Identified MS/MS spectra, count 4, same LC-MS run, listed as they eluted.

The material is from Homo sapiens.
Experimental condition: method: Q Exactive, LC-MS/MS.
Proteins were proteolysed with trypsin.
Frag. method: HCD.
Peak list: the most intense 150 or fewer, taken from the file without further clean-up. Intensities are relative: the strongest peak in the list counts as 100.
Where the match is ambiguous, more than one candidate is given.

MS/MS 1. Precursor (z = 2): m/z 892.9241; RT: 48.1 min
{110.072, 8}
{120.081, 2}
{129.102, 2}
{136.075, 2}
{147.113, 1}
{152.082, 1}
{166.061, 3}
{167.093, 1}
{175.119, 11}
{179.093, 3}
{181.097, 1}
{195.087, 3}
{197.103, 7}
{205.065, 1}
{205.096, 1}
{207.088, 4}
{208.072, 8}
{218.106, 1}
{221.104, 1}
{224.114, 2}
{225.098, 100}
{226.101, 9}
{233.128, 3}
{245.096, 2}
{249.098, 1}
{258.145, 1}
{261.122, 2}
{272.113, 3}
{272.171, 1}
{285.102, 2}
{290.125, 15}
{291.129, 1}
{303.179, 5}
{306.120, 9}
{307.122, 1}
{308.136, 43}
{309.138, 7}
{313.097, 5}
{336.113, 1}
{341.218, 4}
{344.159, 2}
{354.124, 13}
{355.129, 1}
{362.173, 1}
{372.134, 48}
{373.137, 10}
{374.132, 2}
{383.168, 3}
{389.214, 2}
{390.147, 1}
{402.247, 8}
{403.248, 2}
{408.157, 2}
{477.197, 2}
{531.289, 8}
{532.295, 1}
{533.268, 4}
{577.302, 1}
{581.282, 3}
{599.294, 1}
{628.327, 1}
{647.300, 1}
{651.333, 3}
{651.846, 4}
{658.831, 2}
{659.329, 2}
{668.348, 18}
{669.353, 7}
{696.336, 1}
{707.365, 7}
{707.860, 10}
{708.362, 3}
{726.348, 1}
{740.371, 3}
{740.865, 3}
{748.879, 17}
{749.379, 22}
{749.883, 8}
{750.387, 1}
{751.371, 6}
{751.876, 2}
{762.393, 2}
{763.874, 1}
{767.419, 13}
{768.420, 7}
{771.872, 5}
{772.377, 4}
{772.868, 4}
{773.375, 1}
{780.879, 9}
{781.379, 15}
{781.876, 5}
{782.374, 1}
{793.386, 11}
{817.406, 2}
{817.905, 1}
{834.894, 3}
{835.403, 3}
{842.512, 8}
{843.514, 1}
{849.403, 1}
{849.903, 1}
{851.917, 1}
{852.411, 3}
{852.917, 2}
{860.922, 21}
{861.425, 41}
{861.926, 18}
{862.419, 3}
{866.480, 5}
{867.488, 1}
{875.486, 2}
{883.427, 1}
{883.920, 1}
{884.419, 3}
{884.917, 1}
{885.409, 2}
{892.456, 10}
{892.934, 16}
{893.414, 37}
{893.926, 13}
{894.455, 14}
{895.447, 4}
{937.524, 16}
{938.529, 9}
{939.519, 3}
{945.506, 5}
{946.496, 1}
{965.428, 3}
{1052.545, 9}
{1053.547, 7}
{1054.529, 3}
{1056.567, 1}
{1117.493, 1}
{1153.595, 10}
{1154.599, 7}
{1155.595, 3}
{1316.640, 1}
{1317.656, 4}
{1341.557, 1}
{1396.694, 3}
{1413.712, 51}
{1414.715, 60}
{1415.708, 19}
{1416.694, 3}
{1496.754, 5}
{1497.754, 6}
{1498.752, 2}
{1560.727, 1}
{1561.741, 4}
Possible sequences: {"SHM[Oxidation]PYTDAVVHEVQR": "confident"}
Precursor error: +1.4 ppm
Bond coverage: 14 of 14
Identified fragments:
imm H 110.072
imm Y 136.075
y1 175.119
a2 197.103
b2-H2O 207.088
b2 225.098
b2 13C 226.101
internal PY-CO 233.128
internal M[Oxidation]P 245.096
internal PY 261.122
internal HM[Oxidation] 285.102
y2 303.179
b3-CH4SO 308.136
b3-CH4SO 13C 309.138
internal PYT-H2O 344.159
b3-H2O 354.124
b3-H2O 13C 355.129
internal PYT 362.173
b3 372.134
b3 13C 373.137
y3 402.247
y3 13C 403.248
internal M[Oxidation]PY 408.157
internal PYTD 477.197
y4 531.289
y4 13C 532.295
y10++ 577.302
internal PYTDAV 647.300
y11++ 658.831
y11++ 13C 659.329
y5 668.348
y5 13C 669.353
y12++ 707.365
y13-CH4SO++ 748.879
y13-CH4SO++ 13C 749.379
y13-CH4SO++ 13C2 749.883
y13-CH4SO++ 13C3 750.387
y6 767.419
y6 13C 768.420
y13-H2O++ 771.872
y13-H2O++ 13C 772.377
y13++ 780.879
y13++ 13C 781.379
y13++ 13C2 781.876
y13++ 13C3 782.374
y14-CH4SO++ 817.406
y14-CH4SO++ 13C 817.905
y14++ 849.403
y14++ 13C 849.903
precursor-CH4SO++ 860.922
precursor-CH4SO++ 13C 861.425
precursor-CH4SO++ 13C2 861.926
y7 866.480
y7 13C 867.488
precursor-NH3++ 884.419
precursor-NH3++ 13C 884.917
y8 937.524
y8 13C 938.529
y9 1052.545
y9 13C 1053.547
b10 1117.493
y10 1153.595
y10 13C 1154.599
y10 13C2 1155.595
y12-NH3 1396.694
y12 1413.712
y12 13C 1414.715
y12 13C2 1415.708
y13-CH4SO 1496.754
y13-CH4SO 13C 1497.754
y13-CH4SO 13C2 1498.752

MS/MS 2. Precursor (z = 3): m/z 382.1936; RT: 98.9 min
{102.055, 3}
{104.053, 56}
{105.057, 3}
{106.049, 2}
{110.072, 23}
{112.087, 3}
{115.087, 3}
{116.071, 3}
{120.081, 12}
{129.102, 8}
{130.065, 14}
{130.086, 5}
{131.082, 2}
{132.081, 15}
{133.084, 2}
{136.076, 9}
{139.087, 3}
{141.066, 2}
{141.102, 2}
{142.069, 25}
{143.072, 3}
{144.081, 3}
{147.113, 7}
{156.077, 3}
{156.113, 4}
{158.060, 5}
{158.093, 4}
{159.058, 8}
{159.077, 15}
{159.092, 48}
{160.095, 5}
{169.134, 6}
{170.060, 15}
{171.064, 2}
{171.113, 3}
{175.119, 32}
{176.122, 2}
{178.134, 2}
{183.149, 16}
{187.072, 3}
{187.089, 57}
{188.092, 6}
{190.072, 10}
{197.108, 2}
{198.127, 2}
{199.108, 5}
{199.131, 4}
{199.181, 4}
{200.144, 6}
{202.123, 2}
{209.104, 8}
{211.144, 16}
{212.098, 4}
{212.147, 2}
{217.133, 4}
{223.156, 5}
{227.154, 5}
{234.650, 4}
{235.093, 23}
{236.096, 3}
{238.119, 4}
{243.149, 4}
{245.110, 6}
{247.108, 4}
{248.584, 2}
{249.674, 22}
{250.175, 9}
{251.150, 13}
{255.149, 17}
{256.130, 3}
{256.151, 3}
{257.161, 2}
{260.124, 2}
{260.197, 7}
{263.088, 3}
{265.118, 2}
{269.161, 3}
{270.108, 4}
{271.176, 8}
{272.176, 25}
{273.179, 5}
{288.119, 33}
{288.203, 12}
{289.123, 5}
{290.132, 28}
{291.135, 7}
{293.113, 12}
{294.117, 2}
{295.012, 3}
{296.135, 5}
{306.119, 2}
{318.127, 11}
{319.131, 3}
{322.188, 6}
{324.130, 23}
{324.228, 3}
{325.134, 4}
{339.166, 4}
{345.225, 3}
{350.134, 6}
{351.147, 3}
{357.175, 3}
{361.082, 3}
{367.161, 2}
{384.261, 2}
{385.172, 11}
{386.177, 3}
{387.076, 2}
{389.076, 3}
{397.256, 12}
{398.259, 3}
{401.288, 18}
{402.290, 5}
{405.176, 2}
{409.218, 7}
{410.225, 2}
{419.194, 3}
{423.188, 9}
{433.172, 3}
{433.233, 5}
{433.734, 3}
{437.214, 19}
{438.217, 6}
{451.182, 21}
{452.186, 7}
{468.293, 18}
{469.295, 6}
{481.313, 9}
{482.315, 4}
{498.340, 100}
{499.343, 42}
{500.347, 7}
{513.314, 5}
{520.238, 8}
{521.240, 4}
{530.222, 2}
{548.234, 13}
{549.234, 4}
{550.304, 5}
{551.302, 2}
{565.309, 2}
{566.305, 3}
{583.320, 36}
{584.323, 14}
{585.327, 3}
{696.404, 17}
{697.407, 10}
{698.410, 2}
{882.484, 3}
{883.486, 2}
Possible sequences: {"MMWIN[Deamidated]AHLK": "confident"}
Precursor error: +1.8 ppm
Bond coverage: 7 of 8
Identified fragments:
imm M 104.053
imm M 13C 105.057
imm H 110.072
y1-H2O 129.102
y1-NH3 130.086
y1 147.113
imm W 159.092
imm W 13C 160.095
y3++ 199.131
y4++ 234.650
a2 235.093
a2 13C 236.096
y2 260.197
b2 263.088
internal AHL 322.188
internal N[Deamidated]AH 324.130
internal N[Deamidated]AH 13C 325.134
y3 397.256
y3 13C 398.259
y7-NH3++ 433.233
y7-NH3++ 13C 433.734
internal IN[Deamidated]AH 437.214
internal IN[Deamidated]AH 13C 438.217
y4 468.293
y4 13C 469.295
y5 583.320
y5 13C 584.323
y5 13C2 585.327
y6 696.404
y6 13C 697.407
y6 13C2 698.410
y7 882.484
y7 13C 883.486

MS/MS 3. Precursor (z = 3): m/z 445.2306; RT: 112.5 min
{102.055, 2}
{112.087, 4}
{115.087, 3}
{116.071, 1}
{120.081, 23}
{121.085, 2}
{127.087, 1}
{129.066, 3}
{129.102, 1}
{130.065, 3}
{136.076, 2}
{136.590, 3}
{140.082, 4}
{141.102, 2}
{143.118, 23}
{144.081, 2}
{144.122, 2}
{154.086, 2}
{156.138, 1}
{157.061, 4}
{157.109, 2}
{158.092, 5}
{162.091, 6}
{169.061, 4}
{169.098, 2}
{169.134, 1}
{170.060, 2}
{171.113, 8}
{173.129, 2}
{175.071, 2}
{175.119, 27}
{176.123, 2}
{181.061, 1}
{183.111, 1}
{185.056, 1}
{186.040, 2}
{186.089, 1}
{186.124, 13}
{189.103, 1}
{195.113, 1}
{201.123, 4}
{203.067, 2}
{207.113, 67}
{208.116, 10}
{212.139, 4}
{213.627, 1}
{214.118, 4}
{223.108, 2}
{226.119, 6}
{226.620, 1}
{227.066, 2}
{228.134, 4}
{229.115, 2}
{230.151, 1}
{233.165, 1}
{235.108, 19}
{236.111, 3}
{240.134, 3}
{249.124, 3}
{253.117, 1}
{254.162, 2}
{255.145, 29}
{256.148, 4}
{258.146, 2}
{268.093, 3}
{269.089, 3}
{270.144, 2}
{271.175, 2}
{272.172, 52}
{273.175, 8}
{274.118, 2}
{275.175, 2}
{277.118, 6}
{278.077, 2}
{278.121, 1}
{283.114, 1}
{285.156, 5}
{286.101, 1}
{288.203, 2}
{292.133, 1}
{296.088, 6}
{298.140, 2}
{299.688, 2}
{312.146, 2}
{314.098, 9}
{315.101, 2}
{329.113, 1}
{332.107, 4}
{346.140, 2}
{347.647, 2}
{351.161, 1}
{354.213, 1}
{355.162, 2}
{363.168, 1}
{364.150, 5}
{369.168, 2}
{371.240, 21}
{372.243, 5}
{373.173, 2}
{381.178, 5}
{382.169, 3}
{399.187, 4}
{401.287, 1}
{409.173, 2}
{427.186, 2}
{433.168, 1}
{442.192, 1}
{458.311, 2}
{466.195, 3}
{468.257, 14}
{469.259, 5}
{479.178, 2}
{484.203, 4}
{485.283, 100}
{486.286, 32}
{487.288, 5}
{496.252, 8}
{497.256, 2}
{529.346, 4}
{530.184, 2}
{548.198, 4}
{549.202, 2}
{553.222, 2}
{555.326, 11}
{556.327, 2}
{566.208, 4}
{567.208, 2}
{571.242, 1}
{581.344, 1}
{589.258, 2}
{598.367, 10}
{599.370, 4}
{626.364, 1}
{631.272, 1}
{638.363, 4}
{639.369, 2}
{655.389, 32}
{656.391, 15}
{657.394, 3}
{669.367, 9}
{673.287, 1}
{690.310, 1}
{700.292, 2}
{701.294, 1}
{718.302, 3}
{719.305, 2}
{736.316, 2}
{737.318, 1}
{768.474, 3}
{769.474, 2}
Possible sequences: {"SFEN[Deamidated]SLGINVPR": "confident"}
Precursor error: +1.9 ppm
Bond coverage: 10 of 11
Identified fragments:
imm E 102.055
imm R-NH3 112.087
imm F 120.081
imm F 13C 121.085
y2++ 136.590
internal LG-CO 143.118
internal LG-CO 13C 144.122
y1-H2O 157.109
y1-NH3 158.092
internal LG 171.113
internal SL-CO 173.129
internal N[Deamidated]S-CO 175.071
y1 175.119
y1 13C 176.123
internal SL-H2O 183.111
internal N[Deamidated]S-H2O 185.056
y3++ 186.124
internal SL 201.123
internal N[Deamidated]S 203.067
a2 207.113
a2 13C 208.116
internal NV 214.118
internal IN 228.134
b2 235.108
b2 13C 236.111
internal SLG-H2O 240.134
internal FE-CO 249.124
y2-H2O 254.162
y2-NH3 255.145
y2-NH3 13C 256.148
internal SLG 258.146
y2 272.172
y2 13C 273.175
internal FE 277.118
internal FE 13C 278.121
internal GIN 285.156
y5++ 299.688
internal EN[Deamidated]S-H2O 314.098
internal EN[Deamidated]S-H2O 13C 315.101
internal EN[Deamidated]S 332.107
b3-H2O 346.140
y3-NH3 354.213
b3 364.150
y3 371.240
y3 13C 372.243
internal N[Deamidated]SLG 373.173
y4-NH3 468.257
y4-NH3 13C 469.259
b4 479.178
y4 485.283
y4 13C 486.286
y4 13C2 487.288
b5-H2O 548.198
b5-H2O 13C 549.202
b5 566.208
b5 13C 567.208
y5-NH3 581.344
y5 598.367
y5 13C 599.370
y6-NH3 638.363
y6-NH3 13C 639.369
y6 655.389
y6 13C 656.391
y6 13C2 657.394
b7-H2O 718.302
b7-H2O 13C 719.305
b7 736.316
b7 13C 737.318
y7 768.474
y7 13C 769.474

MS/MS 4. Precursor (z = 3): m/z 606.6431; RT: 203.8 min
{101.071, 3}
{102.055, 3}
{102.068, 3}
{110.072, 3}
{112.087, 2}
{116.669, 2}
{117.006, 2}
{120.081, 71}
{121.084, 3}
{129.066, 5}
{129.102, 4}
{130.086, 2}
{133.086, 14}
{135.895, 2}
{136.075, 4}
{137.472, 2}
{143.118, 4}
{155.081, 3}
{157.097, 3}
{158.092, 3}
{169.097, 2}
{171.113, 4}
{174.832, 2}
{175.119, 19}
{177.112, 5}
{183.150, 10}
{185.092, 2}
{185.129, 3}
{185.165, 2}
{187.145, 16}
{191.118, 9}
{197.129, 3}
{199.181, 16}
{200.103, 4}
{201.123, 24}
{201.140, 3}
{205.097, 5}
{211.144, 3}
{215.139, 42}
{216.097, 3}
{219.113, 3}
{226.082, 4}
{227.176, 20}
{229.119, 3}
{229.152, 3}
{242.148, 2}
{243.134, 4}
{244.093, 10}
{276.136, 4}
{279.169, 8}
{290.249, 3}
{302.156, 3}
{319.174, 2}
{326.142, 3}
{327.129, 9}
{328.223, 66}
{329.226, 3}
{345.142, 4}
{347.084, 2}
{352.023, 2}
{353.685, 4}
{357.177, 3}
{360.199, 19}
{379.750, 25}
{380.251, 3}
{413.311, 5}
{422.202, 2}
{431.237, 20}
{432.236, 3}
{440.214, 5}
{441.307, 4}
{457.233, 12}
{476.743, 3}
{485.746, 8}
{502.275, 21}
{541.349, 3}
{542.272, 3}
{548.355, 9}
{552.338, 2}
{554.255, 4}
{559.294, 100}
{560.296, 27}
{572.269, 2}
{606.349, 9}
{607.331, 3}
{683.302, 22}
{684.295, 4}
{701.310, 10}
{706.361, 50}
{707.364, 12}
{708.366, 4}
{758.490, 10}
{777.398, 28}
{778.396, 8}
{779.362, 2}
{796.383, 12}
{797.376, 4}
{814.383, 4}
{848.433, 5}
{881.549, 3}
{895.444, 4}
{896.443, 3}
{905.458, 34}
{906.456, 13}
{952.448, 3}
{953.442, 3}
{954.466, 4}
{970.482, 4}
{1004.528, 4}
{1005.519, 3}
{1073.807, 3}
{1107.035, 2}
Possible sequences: {"ENTLNQ[Deamidated]LVGAAFGAAGQR": "confident"}
Precursor error: +0.4 ppm
Bond coverage: 14 of 17
Identified fragments:
imm Q 101.071
a1 102.055
imm R-NH3 112.087
imm F 120.081
imm F 13C 121.084
internal GA 129.066
internal VG-CO 129.102
internal VG 157.097
y1-NH3 158.092
y1 175.119
internal TL-CO 187.145
internal AF-CO 191.118
internal TL-H2O 197.129
internal GAA 200.103
internal FG 205.097
internal TL 215.139
a2 216.097
internal AF 219.113
b2-H2O 226.082
internal Q[Deamidated]L 243.134
b2 244.093
internal AFG 276.136
b3-H2O 327.129
b3 345.142
y7++ 353.685
internal LNQ[Deamidated] 357.177
y3 360.199
y4 431.237
b4-H2O 440.214
y5 502.275
y6-NH3 542.272
b5-H2O 554.255
y6 559.294
y6 13C 560.296
b5 572.269
b6-H2O 683.302
b6-NH3 684.295
b6 701.310
y7 706.361
y7 13C 707.364
y7 13C2 708.366
y8 777.398
y8 13C 778.396
b7-H2O 796.383
b7-NH3 797.376
b7 814.383
y9 848.433
b8-H2O 895.444
b8-H2O 13C 896.443
y10 905.458
y10 13C 906.456
b9 970.482
y11 1004.528